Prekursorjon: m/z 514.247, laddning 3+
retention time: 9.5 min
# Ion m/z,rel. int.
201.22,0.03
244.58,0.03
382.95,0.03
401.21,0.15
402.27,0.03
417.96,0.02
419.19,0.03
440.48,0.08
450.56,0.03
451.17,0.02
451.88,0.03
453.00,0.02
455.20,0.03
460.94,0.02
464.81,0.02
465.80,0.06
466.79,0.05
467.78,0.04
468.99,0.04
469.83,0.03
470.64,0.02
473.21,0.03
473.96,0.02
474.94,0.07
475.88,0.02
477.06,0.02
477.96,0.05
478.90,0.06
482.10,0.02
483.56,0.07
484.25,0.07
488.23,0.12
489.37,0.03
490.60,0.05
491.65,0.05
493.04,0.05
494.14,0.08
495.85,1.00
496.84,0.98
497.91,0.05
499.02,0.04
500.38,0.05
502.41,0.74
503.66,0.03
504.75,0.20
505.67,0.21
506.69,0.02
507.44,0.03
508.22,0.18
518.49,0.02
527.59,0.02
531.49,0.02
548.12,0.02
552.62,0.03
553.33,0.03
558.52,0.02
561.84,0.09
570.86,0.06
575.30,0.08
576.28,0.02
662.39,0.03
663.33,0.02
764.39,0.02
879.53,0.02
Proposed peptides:
1. TPLHVSEDSSSPER: 0.70
2. anything else: 0.30
Neutral mass: 1539.719 Da
Fragment ions: 401.21 (y3); 488.23 (y4); 575.30 (y5); 662.39 (y6); 764.39 (b7); 879.53 (b8); 570.86 (b11(2+)); 561.84 (b11-18(2+)); 508.22 (precursor-18(3+)); 402.27 (y3 13C); 489.37 (y4 13C); 576.28 (y5 13C)

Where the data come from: Protease: trypsin. The fragments were produced by CID. Low-resolution MS/MS; allow 0.5 m/z on fragment masses.